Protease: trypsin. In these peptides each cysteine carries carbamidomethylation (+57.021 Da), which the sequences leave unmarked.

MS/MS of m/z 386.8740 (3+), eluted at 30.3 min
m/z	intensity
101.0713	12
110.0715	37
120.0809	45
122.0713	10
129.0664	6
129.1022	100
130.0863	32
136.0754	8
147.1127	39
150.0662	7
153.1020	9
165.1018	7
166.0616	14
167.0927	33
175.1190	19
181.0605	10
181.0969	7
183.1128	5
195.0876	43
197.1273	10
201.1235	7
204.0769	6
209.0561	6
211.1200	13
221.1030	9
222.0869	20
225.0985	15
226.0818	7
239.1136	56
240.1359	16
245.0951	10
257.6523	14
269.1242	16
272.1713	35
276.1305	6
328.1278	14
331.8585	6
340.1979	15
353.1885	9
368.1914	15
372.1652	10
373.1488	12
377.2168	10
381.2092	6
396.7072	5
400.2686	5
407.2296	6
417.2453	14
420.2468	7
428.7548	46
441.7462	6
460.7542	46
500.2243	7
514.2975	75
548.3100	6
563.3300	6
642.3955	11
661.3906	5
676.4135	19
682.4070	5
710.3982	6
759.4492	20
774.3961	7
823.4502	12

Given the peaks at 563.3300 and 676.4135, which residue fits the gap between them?
Gap 113.0835: leucine or isoleucine (L/I), residue mass 113.0841.

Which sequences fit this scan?
THPM[Oxidation]LRPYK
Reliability: secure

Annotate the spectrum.
110.07 immonium H, 129.10 y1-H2O, 130.09 y1-NH3, 136.08 immonium Y, 147.11 y1, 211.12 a2, 221.10 b2-H2O, 239.11 b2, 407.23 y3, 428.75 y7-CH4SO^2, 460.75 y7^2, 563.33 y4, 676.41 y5, 759.45 y6-CH4SO, 774.40 PM[Oxidation]LRPY internal, 823.45 y6

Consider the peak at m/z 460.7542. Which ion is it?
The peak at m/z 460.7542 is the ion y7^2, which here means the last 7 residues (PMLRPYK), charge 2+.

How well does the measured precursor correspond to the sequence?
Theoretical m/z = 386.8745, thus error = -1.2 ppm.

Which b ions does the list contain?
b2.